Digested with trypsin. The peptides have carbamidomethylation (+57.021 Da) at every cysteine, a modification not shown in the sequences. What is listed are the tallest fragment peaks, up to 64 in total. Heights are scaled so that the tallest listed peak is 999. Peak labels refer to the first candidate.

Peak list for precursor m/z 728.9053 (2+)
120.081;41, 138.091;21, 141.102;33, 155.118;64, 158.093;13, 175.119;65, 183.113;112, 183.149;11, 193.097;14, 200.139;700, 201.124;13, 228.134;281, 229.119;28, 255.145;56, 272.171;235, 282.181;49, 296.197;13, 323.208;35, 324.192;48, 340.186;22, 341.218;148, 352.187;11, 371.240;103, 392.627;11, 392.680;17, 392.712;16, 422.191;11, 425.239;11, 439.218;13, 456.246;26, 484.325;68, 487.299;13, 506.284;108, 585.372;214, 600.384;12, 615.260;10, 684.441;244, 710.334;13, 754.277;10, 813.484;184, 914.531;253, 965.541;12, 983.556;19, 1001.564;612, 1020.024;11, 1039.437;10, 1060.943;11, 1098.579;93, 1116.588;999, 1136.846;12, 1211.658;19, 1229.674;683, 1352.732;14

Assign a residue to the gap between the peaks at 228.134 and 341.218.
Taking the difference yields 113.084, in agreement with leucine or isoleucine (L/I), residue mass 113.084.

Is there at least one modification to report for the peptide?
The answer is no.

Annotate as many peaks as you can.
{"175.119": "y1", "272.171": "y2", "371.240": "y3", "484.325": "y4", "585.372": "y5", "684.441": "y6", "813.484": "y7", "914.531": "y8", "1001.564": "y9", "1116.588": "y10", "1229.674": "y11", "228.134": "b2", "341.218": "b3", "456.246": "b4", "158.093": "y1-NH3", "255.145": "y2-NH3", "983.556": "y9-H2O", "1098.579": "y10-H2O", "1211.658": "y11-H2O", "323.208": "b3-H2O", "324.192": "b3-NH3", "439.218": "b4-NH3", "200.139": "a2", "183.113": "VT-H2O internal", "201.124": "VT internal", "229.119": "LD internal"}

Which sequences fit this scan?
NLLDSTEVTLVPR (confident)